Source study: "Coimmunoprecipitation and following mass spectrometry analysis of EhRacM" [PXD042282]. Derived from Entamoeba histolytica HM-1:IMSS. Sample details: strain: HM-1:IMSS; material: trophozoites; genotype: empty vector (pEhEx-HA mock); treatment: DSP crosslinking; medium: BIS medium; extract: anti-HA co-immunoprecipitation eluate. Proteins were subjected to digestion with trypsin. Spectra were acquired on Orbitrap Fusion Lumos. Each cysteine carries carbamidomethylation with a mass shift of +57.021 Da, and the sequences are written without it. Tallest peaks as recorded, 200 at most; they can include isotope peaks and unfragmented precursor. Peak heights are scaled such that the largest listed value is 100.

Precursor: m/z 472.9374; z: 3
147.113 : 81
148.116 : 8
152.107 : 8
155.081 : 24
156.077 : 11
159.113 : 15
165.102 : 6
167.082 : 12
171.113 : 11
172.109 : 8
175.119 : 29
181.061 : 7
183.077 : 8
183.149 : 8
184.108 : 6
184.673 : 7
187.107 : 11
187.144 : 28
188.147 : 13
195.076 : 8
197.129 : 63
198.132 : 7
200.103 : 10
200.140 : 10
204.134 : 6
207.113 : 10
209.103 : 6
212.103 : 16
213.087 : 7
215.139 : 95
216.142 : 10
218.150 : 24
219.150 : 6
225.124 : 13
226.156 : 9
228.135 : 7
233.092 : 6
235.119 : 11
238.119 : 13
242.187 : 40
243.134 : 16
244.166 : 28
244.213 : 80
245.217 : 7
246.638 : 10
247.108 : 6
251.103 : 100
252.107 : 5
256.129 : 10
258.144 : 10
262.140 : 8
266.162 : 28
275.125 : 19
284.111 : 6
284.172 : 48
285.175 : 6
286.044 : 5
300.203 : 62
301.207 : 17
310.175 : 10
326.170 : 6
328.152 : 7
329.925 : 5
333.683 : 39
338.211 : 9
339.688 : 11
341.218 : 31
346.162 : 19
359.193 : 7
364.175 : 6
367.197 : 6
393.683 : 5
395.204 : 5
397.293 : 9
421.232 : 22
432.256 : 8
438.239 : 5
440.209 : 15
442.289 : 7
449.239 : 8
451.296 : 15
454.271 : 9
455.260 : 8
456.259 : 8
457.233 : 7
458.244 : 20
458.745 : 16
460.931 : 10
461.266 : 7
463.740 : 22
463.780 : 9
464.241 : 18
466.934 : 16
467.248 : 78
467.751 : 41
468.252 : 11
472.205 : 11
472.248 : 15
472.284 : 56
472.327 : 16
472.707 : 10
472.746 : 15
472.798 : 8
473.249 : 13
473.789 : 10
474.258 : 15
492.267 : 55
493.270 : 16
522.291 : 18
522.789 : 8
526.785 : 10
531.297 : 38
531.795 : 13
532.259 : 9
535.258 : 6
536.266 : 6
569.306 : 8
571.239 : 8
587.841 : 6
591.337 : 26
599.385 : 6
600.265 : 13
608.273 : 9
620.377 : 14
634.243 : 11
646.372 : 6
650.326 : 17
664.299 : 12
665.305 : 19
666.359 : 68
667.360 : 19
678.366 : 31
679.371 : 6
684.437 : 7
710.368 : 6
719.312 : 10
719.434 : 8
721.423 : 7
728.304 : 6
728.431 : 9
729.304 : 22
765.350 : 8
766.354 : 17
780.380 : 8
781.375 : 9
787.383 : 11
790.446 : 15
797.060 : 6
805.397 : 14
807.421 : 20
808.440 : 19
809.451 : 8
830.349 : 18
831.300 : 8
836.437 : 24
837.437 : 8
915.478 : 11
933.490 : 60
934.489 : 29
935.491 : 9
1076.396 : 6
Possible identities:
1. ELLKPGTSVAHHK	99%
Mods: none
Error: +1.3 ppm
Intensity explained: 37%
Cleavages seen: 10 of 12
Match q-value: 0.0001
Observed mass: 1415.790 Da
Residues the ladder does not order: E1-L2, G6-T7
Annotated peaks:
147.11: y1+
148.12: y1+ isotope
215.14: a2+
216.14: a2+ isotope
225.12: b2-H2O+
238.12: internal-PGT-H2O
243.13: b2+
246.64: y4++
256.13: internal-PGT
258.14: internal-SVA
266.16: y2-H2O+
284.17: y2+
285.18: y2+ isotope
338.21: b3-H2O+
339.69: y6++
346.16: internal-AHH
359.19: internal-TSVA
395.20: internal-SVAH
421.23: y3+
458.24: y9-H2O++
458.75: y9-H2O++ isotope
466.93: p-H2O+++
467.25: y9++
467.75: y9++ isotope
468.25: y9++ 2nd isotope
474.26: y4-H2O+
492.27: y4+
493.27: y4+ isotope
522.29: y10-H2O++
522.79: y10-H2O++ isotope
531.30: y10++
531.80: y10++ isotope
587.84: y11++
591.34: y5+
620.38: b6-H2O+
678.37: y6+
679.37: y6+ isotope
721.42: b7-H2O+
836.44: y8+
837.44: y8+ isotope
915.48: y9-H2O+
933.49: y9+
934.49: y9+ isotope
935.49: y9+ 2nd isotope